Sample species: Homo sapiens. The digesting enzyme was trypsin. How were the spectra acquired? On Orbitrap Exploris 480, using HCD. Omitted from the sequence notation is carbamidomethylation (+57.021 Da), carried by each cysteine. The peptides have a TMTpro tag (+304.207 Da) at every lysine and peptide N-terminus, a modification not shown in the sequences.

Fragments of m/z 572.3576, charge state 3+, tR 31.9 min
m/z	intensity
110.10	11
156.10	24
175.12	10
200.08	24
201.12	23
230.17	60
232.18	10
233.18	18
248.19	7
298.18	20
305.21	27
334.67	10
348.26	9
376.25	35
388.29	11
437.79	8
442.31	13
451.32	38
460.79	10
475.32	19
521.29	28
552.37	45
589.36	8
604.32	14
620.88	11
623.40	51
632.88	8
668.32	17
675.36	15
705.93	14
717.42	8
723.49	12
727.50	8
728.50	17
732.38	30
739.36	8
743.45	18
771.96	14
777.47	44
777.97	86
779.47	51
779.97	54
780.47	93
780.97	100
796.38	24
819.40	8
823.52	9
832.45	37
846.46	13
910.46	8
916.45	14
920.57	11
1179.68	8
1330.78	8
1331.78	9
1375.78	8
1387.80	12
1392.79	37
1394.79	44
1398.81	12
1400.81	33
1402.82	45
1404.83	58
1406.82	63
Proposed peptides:
1. AVNQDKK (90%)
Calculated mass: 1714.0559 Da | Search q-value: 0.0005 | Residues the ladder does not order: none
Identified fragments:
110.10	11	n/a
156.10	24	n/a
175.12	10	n/a
200.08	24	n/a
201.12	23	n/a
230.17	60	n/a
232.18	10	n/a
233.18	18	n/a
248.19	7	n/a
298.18	20	n/a
305.21	27	intact tag
334.67	10	n/a
348.26	9	a1
376.25	35	b1
388.29	11	n/a
437.79	8	n/a
442.31	13	y2++
451.32	38	y1
460.79	10	n/a
475.32	19	b2
521.29	28	n/a
552.37	45	n/a
589.36	8	b3
604.32	14	n/a
620.88	11	y5++
623.40	51	n/a
632.88	8	b6++
668.32	17	n/a
675.36	15	n/a
705.93	14	n/a
717.42	8	b4
723.49	12	n/a
727.50	8	n/a
728.50	17	n/a
732.38	30	n/a
739.36	8	n/a
743.45	18	n/a
771.96	14	n/a
777.47	44	n/a
777.97	86	n/a
779.47	51	n/a
779.97	54	n/a
780.47	93	n/a
780.97	100	n/a
796.38	24	n/a
819.40	8	n/a
823.52	9	n/a
832.45	37	b5
846.46	13	n/a
910.46	8	n/a
916.45	14	n/a
920.57	11	n/a
1179.68	8	n/a
1330.78	8	n/a
1331.78	9	n/a
1375.78	8	n/a
1387.80	12	n/a
1392.79	37	n/a
1394.79	44	n/a
1398.81	12	n/a
1400.81	33	n/a
1402.82	45	n/a
1404.83	58	n/a
1406.82	63	n/a